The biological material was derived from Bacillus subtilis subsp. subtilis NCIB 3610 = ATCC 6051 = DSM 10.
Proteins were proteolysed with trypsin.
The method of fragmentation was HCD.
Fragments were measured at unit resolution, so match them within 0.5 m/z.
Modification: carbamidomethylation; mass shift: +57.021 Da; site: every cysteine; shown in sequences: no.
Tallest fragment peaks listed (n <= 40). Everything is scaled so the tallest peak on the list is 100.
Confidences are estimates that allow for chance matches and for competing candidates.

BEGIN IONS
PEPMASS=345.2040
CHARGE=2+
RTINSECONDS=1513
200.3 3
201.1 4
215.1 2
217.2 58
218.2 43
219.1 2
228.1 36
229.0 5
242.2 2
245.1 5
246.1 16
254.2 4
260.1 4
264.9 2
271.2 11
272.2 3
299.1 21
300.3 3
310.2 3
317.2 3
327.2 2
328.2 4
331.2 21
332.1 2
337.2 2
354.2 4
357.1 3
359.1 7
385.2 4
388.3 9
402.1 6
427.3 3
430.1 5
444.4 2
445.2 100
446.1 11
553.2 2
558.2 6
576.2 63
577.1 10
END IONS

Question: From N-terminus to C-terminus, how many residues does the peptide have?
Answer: 7 residues.

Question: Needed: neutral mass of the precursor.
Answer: Neutral mass = 2 × (m/z − 1.00728) = 688.393 Da.

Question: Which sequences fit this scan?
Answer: LMGGLAK (0.99)

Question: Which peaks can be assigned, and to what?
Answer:
y2-NH3 201.1
a2 217.2
b2 245.1
y3 331.2
b4 359.1
y4 388.3
y5 445.2
y5 iso1 446.1
y6 576.2
y6 iso1 577.1